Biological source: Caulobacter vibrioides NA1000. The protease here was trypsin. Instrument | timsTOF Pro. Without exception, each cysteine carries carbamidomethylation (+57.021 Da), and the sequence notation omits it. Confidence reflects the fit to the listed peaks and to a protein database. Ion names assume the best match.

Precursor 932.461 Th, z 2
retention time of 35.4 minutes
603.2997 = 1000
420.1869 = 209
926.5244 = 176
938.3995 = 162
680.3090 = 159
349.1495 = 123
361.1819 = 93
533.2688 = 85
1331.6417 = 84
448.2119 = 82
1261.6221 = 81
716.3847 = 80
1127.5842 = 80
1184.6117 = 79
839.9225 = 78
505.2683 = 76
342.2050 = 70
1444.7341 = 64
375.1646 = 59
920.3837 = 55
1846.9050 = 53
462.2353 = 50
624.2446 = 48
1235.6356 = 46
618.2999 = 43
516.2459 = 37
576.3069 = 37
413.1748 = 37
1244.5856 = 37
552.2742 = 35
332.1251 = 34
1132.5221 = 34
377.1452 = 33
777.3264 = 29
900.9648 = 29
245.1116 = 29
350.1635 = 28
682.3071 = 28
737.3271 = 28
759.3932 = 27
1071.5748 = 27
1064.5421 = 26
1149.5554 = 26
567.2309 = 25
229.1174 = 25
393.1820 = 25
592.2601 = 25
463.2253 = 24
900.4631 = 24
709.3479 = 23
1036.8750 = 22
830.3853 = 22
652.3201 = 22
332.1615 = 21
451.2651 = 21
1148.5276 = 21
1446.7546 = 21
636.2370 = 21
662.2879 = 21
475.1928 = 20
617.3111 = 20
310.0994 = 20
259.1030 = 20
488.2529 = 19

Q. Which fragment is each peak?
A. 603.30 y5 | 716.38 y6 | 926.52 y8 | 1127.58 y11 | 1184.61 y12 | 1331.64 y13 | 1444.73 y14 | 839.92 y16++ | 349.15 b3 | 420.19 b4 | 533.27 b5 | 680.31 b6 | 737.33 b7 | 938.40 b10 | 1148.53 b12 | 1261.62 b13 | 332.13 b3-NH3 | 516.25 b5-NH3 | 662.29 b6-H2O | 777.33 b8-NH3 | 920.38 b10-H2O | 1244.59 b13-NH3 | 900.46 parent-CH4SO++ | 259.10 internal GGGS | 332.16 internal AIM[+15.9949] | 462.24 internal NYAI | 900.96 parent-CH4SO++ isotope

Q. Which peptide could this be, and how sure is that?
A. ANYAIM[+15.9949]GGGSPLLPETEK, 99%

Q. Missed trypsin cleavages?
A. Missed sites: 0.